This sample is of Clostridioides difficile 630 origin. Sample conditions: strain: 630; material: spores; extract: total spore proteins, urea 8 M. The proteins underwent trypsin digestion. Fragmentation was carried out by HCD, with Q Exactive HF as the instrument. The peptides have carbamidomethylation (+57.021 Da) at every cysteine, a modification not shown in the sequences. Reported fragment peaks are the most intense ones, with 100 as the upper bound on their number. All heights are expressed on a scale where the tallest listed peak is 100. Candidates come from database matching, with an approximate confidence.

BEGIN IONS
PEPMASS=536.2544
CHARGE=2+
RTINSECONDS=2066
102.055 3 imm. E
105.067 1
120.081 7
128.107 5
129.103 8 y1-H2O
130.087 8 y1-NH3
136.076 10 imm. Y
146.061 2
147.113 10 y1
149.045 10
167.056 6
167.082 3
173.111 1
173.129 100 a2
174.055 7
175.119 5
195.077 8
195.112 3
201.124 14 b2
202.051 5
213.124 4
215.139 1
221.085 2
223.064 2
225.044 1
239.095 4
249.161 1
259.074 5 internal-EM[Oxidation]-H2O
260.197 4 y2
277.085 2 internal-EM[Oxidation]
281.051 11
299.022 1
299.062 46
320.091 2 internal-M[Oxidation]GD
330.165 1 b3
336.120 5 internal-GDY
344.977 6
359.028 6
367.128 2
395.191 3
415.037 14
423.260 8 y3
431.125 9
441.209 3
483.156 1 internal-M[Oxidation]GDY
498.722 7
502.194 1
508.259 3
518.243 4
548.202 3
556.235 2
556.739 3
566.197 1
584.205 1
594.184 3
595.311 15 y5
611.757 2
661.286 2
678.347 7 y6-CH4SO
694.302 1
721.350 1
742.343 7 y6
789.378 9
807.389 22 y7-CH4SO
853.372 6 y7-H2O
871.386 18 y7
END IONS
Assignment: SIEM[Oxidation]GDYIK (99%)
Chemical formula: C46H74N10O17S
Calculated monoisotopic mass: 1070.4954 Da
Intensity explained: 53%
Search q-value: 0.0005
Protein match: 4-aminobutyrate aminotransferase (gabT, Q185U6)
Location: 327-335
Taxon: Clostridioides difficile
Neutral mass: 1070.494 Da